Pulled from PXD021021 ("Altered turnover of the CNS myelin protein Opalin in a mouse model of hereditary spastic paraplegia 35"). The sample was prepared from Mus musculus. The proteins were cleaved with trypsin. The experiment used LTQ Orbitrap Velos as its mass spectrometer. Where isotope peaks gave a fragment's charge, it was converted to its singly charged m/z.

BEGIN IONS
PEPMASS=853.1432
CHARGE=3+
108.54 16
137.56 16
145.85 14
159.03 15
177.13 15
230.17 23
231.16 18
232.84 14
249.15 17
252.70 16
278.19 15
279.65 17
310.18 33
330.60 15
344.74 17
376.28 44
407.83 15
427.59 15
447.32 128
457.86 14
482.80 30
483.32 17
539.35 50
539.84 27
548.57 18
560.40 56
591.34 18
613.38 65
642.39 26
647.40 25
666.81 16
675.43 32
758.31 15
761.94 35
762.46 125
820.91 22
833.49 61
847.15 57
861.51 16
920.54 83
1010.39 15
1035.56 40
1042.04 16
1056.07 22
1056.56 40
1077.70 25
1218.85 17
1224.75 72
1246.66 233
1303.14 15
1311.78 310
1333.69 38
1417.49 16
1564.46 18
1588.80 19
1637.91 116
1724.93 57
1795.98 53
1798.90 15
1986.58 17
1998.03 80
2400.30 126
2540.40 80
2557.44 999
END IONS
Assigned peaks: {"y1 +K(+229.16)": 376.28, "y2 +A": 447.32, "y3 +I": 560.40, "y4 +D": 675.43, "y5 +S": 762.46, "y6 +A": 833.49, "y7 +S": 920.54, "y8 +D": 1035.56, "y10 +PN": 1246.66, "y11 +S": 1333.69, "b2++ +(+229.16)-TK(+229.16)": 344.74, "b4++ +EF": 482.80, "b5++ +L": 539.35, "b6 +F": 1224.75, "b7 +S": 1311.78, "b9++ +PN": 761.94, "b10 +D": 1637.91, "b11 +S": 1724.93, "b12 +A": 1795.98, "b14 +SD": 1998.03, "b15++ +I": 1056.07, "b7-H2O++": 647.40, "p-H2O+++": 847.15, "p": 2557.44, "cleaved tag": 230.17}
What it could be:
1. (+229.16)-TK(+229.16)EFLFSPNDSASDIAK(+229.16)	secure
Modified residues: a TMT 6/10/11-plex tag on the N-terminus, a TMT 6/10/11-plex tag on K2 and a TMT 6/10/11-plex tag on K17; Elemental formula: C107[13C]12H188N23[15N]3O35; Monoisotopic mass: 2556.4044 Da; Error: +1.3 ppm; Cleavages seen: 13 of 16; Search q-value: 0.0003; Protein match: Ubiquitin-like protein 3 (Ubl3, Q9Z2M6); Location: 21-37; Species: Mus musculus; Observed mass: 2556.408 Da; Order not shown by the fragments: T1-K2, E3-F4, P8-N9